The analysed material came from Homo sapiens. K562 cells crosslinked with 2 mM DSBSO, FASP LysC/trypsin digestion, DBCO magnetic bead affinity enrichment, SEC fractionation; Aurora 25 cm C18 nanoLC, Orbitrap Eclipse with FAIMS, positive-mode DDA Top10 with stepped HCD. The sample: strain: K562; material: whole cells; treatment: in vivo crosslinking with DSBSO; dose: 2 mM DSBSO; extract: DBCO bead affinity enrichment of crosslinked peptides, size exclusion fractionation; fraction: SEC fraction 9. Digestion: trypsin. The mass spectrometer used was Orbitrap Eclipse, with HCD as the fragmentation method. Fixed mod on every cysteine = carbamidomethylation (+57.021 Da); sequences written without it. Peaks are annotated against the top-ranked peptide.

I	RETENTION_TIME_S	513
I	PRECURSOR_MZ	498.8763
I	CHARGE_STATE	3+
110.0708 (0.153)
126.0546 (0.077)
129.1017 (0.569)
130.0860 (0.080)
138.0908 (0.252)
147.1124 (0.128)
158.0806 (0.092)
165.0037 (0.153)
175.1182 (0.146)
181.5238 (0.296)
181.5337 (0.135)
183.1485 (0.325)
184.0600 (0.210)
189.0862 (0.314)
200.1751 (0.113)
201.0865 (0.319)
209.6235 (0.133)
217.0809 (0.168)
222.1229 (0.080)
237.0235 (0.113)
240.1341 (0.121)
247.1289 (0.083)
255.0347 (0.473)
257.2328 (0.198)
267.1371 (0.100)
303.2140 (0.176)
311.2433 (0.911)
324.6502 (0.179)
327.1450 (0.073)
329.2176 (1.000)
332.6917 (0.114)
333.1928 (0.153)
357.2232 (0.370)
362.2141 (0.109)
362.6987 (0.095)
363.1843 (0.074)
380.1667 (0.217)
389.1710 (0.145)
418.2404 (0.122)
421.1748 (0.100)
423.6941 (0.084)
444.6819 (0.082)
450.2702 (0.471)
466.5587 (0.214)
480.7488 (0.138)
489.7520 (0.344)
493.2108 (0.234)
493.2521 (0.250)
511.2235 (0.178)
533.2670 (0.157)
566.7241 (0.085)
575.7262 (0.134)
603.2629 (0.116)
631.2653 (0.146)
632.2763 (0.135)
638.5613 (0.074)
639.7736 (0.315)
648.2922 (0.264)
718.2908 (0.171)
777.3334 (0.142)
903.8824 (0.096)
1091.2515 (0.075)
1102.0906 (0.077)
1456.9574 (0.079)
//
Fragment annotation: {"y1 +K": 147.1124, "y2 +R": 303.2140, "y3 +D": 418.2404, "y3 2+": 209.6235, "y4 +D": 533.2670, "y4 2+": 267.1371, "y5 +D": 648.2922, "y5 2+": 324.6502, "y6 +E": 777.3334, "y6 2+": 389.1710, "y9 2+ +EED": 575.7262, "y10 2+ +K": 639.7736, "b2 +SE": 217.0809, "b5 +KEE": 603.2629, "b6 +D": 718.2908, "y1-H2O": 129.1017, "y1-NH3": 130.0860, "y5-NH3": 631.2653, "y6-H2O 2+": 380.1667, "y9-H2O 2+": 566.7241, "a2": 189.0862}
Suggested sequence: SEKEEDEDDDRK - 0.99
PTMs: none
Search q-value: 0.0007
From protein: Cell division cycle and apoptosis regulator protein 1 (CCAR1, Q8IX12)
Protein's organism: Homo sapiens
Measured neutral mass: 1493.607 Da
Order taken from the database: S1-E2